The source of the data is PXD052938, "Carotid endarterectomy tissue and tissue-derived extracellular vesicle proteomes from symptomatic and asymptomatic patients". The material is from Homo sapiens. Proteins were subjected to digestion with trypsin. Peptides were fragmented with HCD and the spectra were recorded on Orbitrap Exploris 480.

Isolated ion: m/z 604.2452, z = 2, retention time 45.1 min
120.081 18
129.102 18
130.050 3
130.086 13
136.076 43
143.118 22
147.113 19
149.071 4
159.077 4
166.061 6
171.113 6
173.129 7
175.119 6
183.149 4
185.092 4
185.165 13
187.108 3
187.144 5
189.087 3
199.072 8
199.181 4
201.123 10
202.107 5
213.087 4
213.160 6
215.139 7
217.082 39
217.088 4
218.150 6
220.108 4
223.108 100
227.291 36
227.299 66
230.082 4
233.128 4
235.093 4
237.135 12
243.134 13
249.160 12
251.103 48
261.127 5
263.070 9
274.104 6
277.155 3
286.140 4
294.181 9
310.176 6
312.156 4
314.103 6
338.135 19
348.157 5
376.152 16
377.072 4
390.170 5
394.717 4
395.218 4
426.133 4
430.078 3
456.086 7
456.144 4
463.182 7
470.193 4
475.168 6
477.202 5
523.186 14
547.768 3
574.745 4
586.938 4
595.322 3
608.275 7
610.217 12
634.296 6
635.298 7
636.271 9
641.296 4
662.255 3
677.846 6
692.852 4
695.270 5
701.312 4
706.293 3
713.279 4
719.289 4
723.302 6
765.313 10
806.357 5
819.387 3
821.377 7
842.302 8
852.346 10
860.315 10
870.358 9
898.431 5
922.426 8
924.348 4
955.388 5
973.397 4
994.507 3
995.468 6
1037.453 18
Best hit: SYSPYDM[Oxidation]LES 98%
Modifications: oxidation on M7
Calculated mass: 1206.4751 Da
Bonds covered: 5 of 9
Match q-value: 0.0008
Measured neutral mass: 1206.476 Da
Stretches of unproven order: S1-Y2, P4-D6, E9-S10
Fragment matches: 136.076 -> imm(Y), 217.082 -> y2-18, 223.108 -> a2, 235.093 -> y2, 251.103 -> b2, 338.135 -> b3, 348.157 -> internal YSP, 376.152 -> internal PYD, 390.170 -> internal M[Oxidation]LE, 426.133 -> internal YDM[Oxidation], 463.182 -> internal SPYD, 477.202 -> y4-18, 523.186 -> internal PYDM[Oxidation], 636.271 -> internal PYDM[Oxidation]L, 695.270 -> b6-18, 713.279 -> b6, 765.313 -> internal PYDM[Oxidation]LE, 806.357 -> y7-64, 842.302 -> b7-18, 852.346 -> y7-18, 860.315 -> b7, 870.358 -> y7, 955.388 -> b8-18, 973.397 -> b8